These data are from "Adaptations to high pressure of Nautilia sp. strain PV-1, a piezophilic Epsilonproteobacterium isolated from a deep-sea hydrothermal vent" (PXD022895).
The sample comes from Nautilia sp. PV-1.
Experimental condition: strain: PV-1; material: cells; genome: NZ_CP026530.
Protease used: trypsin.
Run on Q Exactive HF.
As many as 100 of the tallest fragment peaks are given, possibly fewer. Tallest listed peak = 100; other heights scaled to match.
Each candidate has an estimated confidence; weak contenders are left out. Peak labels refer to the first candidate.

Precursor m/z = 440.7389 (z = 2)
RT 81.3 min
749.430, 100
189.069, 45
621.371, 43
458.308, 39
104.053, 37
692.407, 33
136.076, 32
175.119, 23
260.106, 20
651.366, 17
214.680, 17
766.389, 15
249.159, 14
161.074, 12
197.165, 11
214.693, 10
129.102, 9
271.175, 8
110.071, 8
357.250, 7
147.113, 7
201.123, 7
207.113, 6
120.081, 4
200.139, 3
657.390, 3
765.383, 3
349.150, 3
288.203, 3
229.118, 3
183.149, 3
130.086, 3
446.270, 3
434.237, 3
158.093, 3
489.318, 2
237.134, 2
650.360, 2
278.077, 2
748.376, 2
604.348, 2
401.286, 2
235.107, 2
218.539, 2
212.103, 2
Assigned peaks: y1+ +R = 175.119, y2+ +I = 288.203, y3+ +L = 401.286, y4+ +G = 458.308, y5+ +Y = 621.371, y6+ +A = 692.407, y7+ +G = 749.430, b2+ +MG = 189.069, b3+ +A = 260.106, y1-NH3+ = 158.093, y2-NH3+ = 271.175, y5-NH3+ = 604.348, a2+ = 161.074, int AY-CO = 207.113, int AY = 235.107, int GAYG = 349.150, Imm-M = 104.053, Imm-Y = 136.076
Proposed peptides:
- MGAYGLIR (confidence 99%)
Chemical formula: C39H65N11O10S
Calculated mass: 879.4637 Da
Mass error: -0.5 ppm
Matched intensity: 71%
Source protein: NADH-quinone oxidoreductase chain m (NAMH_1415, B9L619)
Location: 243-250
Residues whose order the peaks leave open: none